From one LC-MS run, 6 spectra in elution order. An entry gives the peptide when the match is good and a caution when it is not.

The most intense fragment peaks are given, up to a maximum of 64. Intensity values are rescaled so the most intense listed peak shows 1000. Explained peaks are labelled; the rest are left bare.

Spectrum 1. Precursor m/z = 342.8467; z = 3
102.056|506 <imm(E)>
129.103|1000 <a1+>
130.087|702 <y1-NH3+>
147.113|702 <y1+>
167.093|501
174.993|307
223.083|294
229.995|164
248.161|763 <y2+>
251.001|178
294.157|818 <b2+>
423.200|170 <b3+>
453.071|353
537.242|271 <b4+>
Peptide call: (cam)-VHENEITK 60%; VH(cam)ENEITK 15%; anything else 25%

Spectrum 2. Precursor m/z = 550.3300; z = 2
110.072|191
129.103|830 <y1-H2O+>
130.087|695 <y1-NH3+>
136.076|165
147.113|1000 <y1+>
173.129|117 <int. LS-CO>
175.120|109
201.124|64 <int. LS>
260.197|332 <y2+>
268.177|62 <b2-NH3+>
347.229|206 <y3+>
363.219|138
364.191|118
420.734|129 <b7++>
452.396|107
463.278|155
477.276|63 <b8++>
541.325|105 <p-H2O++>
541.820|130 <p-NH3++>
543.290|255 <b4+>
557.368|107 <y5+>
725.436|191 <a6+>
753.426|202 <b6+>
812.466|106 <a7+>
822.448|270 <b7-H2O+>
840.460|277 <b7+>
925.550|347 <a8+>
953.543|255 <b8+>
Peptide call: KREEPLSLK 75%; anything else 25%

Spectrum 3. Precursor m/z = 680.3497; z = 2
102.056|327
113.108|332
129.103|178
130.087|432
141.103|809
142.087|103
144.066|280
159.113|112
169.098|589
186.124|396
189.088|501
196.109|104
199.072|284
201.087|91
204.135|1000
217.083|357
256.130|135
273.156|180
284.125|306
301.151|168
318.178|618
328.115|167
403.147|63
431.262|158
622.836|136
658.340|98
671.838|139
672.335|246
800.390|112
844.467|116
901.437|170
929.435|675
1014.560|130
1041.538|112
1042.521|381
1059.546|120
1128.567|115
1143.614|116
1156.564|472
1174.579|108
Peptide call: unknown

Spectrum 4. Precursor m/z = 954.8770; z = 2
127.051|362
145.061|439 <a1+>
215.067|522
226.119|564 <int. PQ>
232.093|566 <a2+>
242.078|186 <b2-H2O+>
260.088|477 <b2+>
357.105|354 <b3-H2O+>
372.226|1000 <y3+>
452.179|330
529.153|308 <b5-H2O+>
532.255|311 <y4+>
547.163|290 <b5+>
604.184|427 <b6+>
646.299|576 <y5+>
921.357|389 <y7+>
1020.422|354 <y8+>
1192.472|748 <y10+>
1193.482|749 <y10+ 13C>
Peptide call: (cam)-DSDGDGIGDVC(cam)DNC(cam)PQK 75%; anything else 25%

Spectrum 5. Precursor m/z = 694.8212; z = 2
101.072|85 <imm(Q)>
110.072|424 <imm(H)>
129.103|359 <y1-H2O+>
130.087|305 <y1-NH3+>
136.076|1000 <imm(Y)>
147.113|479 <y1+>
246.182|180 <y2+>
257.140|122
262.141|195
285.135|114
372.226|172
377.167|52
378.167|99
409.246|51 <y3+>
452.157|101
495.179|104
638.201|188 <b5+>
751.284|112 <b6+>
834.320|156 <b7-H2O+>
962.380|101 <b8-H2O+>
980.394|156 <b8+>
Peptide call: C(pyrocam)QNHDLTQYVK 70%; anything else 30%

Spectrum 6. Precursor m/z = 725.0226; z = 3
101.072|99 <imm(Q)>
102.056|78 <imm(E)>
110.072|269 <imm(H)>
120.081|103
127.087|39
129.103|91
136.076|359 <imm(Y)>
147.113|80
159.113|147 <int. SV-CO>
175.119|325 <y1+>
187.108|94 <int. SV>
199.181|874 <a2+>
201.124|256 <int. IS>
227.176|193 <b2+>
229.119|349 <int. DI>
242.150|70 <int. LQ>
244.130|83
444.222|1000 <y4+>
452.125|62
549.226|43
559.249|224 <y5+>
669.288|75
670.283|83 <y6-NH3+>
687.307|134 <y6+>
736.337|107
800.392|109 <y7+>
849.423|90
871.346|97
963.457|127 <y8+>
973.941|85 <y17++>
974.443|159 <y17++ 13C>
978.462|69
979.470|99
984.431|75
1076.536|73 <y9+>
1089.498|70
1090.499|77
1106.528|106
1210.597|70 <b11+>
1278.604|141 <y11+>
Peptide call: LISVDTEHSDIYLQN(deam)GPDR 99%
Explained intensity: 80%
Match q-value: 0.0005
Stretches of unproven order: S3-H8, S9-D10, G16-D18

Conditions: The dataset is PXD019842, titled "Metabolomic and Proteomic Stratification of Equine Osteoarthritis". Species: Equus caballus. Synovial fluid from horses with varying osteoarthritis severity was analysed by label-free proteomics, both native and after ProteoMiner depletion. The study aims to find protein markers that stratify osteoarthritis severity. Recorded for this sample: material: synovial fluid; extract: ProteoMiner depleted. Protease used: trypsin. Tandem mass spectra were obtained on Q Exactive.